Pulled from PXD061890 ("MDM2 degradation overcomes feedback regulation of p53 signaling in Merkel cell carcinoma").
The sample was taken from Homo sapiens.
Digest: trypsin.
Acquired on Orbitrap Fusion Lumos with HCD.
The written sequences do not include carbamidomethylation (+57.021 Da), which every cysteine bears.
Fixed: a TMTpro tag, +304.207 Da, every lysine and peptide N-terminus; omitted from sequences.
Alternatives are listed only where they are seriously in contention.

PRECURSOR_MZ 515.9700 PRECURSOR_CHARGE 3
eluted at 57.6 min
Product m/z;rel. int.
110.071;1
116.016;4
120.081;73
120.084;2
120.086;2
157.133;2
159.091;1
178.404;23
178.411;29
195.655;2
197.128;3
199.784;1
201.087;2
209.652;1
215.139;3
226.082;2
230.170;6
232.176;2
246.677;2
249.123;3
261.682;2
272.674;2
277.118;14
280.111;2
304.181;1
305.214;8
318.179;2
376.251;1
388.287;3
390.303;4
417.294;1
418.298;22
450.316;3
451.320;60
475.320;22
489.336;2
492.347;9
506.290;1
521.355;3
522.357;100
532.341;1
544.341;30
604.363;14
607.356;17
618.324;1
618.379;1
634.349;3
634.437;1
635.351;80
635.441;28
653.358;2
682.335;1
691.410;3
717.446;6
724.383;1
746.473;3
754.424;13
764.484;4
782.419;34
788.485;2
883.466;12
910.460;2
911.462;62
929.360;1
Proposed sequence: LGCFEIAK
Estimated probability: 0.99
Formula: C58[13C]14H118N12[15N]4O18S
Monoisotopic mass: 1544.8882 Da
Cleavages seen: 7 of 7
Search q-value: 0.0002
Protein match: Protein O-GlcNAcase (OGA, O60502)
Observed mass: 1544.888 Da
Residues whose order the peaks leave open: none
Fragment annotation: y2 at 522.357 | b3 at 635.351 | F immonium at 120.081 | b5 at 911.462 | y1 at 451.320 | b4 at 782.419 | y3 at 635.441 | b1 at 418.298 | b2 at 475.320 | a3 at 607.356 | int(FE) at 277.118 | a4 at 754.424 | a5 at 883.466 | cleaved tag at 305.214 | y4 at 764.484 | a1 at 390.303 | y4-H2O at 746.473 | int(FE-CO) at 249.123 | y2 2+ at 261.682